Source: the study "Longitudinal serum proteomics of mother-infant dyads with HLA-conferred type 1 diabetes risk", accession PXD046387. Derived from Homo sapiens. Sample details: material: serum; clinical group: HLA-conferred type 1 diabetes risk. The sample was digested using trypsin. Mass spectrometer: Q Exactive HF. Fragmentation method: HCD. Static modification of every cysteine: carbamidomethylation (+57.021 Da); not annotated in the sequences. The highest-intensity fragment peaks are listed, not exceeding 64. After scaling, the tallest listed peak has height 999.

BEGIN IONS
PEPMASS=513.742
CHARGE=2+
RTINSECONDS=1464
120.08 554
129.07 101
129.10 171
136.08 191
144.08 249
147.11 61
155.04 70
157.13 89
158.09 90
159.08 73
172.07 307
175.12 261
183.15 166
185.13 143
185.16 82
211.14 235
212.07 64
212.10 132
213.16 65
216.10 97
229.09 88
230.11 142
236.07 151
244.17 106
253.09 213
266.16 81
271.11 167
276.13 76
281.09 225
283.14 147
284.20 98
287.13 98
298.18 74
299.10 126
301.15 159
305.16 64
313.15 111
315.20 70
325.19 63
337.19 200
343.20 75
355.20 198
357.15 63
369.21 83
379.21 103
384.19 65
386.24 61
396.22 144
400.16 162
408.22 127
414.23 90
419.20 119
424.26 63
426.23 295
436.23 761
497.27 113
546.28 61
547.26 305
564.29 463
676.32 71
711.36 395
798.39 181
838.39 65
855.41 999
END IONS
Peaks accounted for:
| m/z | ion |
|---|---|
| 175.12 | y(1) |
| 379.21 | y(3) |
| 436.23 | y(4) |
| 564.29 | y(5) |
| 711.36 | y(6) |
| 798.39 | y(7) |
| 855.41 | y(8) |
| 172.07 | b(1) |
| 229.09 | b(2) |
| 158.09 | y(1)-NH3 |
| 305.16 | y(2)-NH3 |
| 419.20 | y(4)-NH3 |
| 547.26 | y(5)-NH3 |
| 838.39 | y(8)-NH3 |
| 212.07 | b(2)-NH3 |
| 299.10 | b(3)-NH3 |
| 144.08 | a(1) |
| 276.13 | int(FQ) |
| 120.08 | immonium F |
Interpretation: (carb)-QGSFQGGFR
Chance of being right: 85%
Lower-ranked matches: none
Mods: carbamylation on the N-terminus
Chemical formula: C44H63N15O14
Monoisotopic mass: 1025.4679 Da
Backbone bonds with an ion: 7 of 8
Observed mass: 1025.469 Da
Order taken from the database: G7-F8